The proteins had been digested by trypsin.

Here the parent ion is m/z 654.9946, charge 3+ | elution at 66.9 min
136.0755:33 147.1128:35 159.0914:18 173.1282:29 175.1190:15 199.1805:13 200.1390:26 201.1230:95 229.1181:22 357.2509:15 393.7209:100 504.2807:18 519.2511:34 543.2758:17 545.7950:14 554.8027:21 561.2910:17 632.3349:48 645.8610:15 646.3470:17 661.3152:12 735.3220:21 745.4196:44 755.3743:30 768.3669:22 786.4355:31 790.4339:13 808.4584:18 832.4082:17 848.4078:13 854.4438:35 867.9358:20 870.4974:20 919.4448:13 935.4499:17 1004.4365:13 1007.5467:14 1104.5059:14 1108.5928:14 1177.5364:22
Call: DIAKDVFGTDDPEEVGKK
Est. probability: 0.90
Also possible: none found
Molecular formula: C85H135N21O32 | Theoretical neutral mass: 1961.9582 Da | Mass error: +1.9 ppm | Matched intensity: 39% | Backbone bonds with an ion: 7 of 17 | Observed mass: 1961.962 Da
Fragment ions: y7^2 (393.7209), a2 (201.1230), y1 (147.1128), y7 (786.4355), b2 (229.1181), y14^2 (768.3669), b11 (1177.5364), y16^2 (867.9358), b5 (543.2758), y15^2 (832.4082), y12^2 (661.3152)